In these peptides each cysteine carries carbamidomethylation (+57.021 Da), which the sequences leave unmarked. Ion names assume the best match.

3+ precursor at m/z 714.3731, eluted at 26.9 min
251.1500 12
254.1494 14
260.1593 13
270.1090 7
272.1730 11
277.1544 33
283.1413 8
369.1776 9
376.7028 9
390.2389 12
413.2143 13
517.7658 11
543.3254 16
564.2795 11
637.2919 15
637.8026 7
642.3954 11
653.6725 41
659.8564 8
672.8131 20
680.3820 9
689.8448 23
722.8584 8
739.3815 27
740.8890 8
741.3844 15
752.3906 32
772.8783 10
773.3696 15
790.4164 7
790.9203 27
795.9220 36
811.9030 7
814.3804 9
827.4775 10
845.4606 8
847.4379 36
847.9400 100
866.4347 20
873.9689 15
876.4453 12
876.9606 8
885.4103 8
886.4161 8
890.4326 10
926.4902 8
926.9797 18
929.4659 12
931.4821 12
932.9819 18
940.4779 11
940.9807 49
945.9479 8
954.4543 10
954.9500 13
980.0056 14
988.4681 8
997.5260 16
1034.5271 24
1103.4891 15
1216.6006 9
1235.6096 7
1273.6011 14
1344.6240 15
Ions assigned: 413.2143: y3, 752.3906: y6, 376.7028: y6^2, 866.4347: y7, 1034.5271: y9, 517.7658: y9^2, 1235.6096: y11, 876.4453: y15^2, 932.9819: y16^2, 277.1544: b2, 390.2389: b3
Sequence: YIILQQFSNPANPEIHEK [90%]
Modified residues: none | Molecular formula: C98H149N25O29 | Intensity explained: 19% | Bond coverage: 7 of 17 | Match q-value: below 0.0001 | Order not fixed by the main ion series: Y1-I2, L4-F7, S8-N9, P10-A11, P13-I15, H16-K18

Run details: Digestion of the proteins employed trypsin. Acquired on Orbitrap Exploris 480 with HCD.